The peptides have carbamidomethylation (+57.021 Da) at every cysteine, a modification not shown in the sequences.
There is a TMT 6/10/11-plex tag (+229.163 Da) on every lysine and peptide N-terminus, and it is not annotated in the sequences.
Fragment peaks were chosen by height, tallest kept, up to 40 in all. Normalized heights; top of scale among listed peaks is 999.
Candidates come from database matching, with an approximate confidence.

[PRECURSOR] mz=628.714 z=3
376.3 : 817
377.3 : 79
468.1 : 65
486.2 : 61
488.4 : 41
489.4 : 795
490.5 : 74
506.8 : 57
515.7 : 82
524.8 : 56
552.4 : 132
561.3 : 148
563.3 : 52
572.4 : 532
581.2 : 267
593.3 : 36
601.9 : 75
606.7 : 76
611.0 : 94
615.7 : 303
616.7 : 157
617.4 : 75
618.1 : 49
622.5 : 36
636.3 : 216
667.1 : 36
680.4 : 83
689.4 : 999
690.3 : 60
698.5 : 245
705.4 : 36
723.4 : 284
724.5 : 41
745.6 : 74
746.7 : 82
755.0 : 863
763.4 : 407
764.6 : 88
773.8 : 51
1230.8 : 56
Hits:
- FSLSVPTSLSFLK (0.99)
Modified residues: only the fixed ones
Theoretical neutral mass: 1883.1174 Da
Cleavages seen: 7 of 12
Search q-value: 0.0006
From protein: G2/mitotic-specific cyclin-B (PAPYR_4043, A0ABQ8UNB7)
Precursor neutral mass: 1883.120 Da
Order not fixed by the main ion series: F1-S4, P6-S8
Matched peaks:
376.3 : 817 y1
377.3 : 79 none
468.1 : 65 none
486.2 : 61 none
488.4 : 41 none
489.4 : 795 y2
490.5 : 74 y2 13C
506.8 : 57 none
515.7 : 82 b8-H2O²⁺
524.8 : 56 b8²⁺
552.4 : 132 y8-H2O²⁺
561.3 : 148 y8²⁺
563.3 : 52 none
572.4 : 532 b9-H2O²⁺
581.2 : 267 b9²⁺
593.3 : 36 none
601.9 : 75 y9-H2O²⁺
606.7 : 76 none
611.0 : 94 y9²⁺
615.7 : 303 b10-H2O²⁺
616.7 : 157 none
617.4 : 75 none
618.1 : 49 none
622.5 : 36 none
636.3 : 216 y3
667.1 : 36 none
680.4 : 83 none
689.4 : 999 b11-H2O²⁺
690.3 : 60 none
698.5 : 245 b11²⁺
705.4 : 36 y4-H2O
723.4 : 284 y4
724.5 : 41 y4 13C
745.6 : 74 none
746.7 : 82 none
755.0 : 863 none
763.4 : 407 b5
764.6 : 88 none
773.8 : 51 none
1230.8 : 56 b10-H2O

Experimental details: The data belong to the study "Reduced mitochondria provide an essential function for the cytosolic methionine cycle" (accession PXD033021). This sample is of Paratrimastix pyriformis origin. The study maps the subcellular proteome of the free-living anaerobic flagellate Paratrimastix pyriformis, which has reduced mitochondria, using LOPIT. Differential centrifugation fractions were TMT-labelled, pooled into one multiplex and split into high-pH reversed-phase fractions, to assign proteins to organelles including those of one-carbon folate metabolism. Sample conditions: material: cells; tmt channels: differential centrifugation subcellular fractions (LOPIT). Cleaved with trypsin. Data were collected with CID fragmentation on Orbitrap Fusion. Low-resolution MS/MS; allow 0.5 m/z on fragment masses.